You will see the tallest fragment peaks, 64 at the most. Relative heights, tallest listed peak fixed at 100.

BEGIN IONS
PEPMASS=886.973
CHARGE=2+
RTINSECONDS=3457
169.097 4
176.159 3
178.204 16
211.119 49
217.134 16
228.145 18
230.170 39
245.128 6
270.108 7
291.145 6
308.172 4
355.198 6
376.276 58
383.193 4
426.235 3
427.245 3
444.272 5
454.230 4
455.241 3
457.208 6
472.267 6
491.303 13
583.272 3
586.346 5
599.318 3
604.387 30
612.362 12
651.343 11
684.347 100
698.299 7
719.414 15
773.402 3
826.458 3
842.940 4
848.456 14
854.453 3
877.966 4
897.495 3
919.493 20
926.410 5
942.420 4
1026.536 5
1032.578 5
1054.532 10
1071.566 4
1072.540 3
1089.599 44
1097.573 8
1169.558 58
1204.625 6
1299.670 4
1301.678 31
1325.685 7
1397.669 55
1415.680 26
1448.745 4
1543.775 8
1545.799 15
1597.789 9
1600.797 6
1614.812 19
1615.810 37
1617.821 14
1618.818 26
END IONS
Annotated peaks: [(376.276, "y1"), (491.303, "y2"), (604.387, "y3"), (719.414, "y4"), (848.456, "y5"), (919.493, "y6"), (1032.578, "y7"), (1089.599, "y8"), (1204.625, "y9"), (1301.678, "y10"), (651.343, "y10++"), (1448.745, "y11"), (1545.799, "y12"), (773.402, "y12++"), (228.145, "b2"), (472.267, "b4"), (684.347, "b6"), (854.453, "b8"), (1054.532, "b10"), (1169.558, "b11"), (1397.669, "b13"), (842.940, "y13-NH3++"), (211.119, "b2-NH3"), (308.172, "b3-NH3"), (455.241, "b4-NH3"), (444.272, "a4"), (826.458, "a8"), (1026.536, "a10"), (877.966, "p-H2O++"), (217.134, "internal PF-CO"), (245.128, "internal PF"), (270.108, "internal PDG"), (383.193, "internal PDGL"), (454.230, "internal PDGLA"), (457.208, "internal PFPD"), (583.272, "internal PDGLAE"), (230.170, "cleaved tag")]
Candidate peptides:
1. ARPFPDGLAEDIDK[+229.1629] | 99%
Modified residues: a TMT 6/10/11-plex tag on K14; Molecular formula: C76[13C]4H126N19[15N]O25; Calculated monoisotopic mass: 1771.9308 Da; Explained intensity: 73%; Bonds covered: 12 of 13; Protein: Elongation factor 2 (Eef2, P58252); Location: 606-619; Protein's organism: Mus musculus; Neutral mass: 1771.931 Da; Residues the ladder does not order: A1-R2

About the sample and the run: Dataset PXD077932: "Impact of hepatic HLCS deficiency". Material from Mus musculus was analysed. Sample conditions: run type: fraction series; material: liver; genotype: Hlcs floxed; time: 24 h fasted; tmt mix: eGFP-injected control and iCre-injected Hlcs liver knockout; fraction: 23. The proteins underwent trypsin digestion. Tandem mass spectra were obtained on Orbitrap Fusion Lumos by means of HCD fragmentation.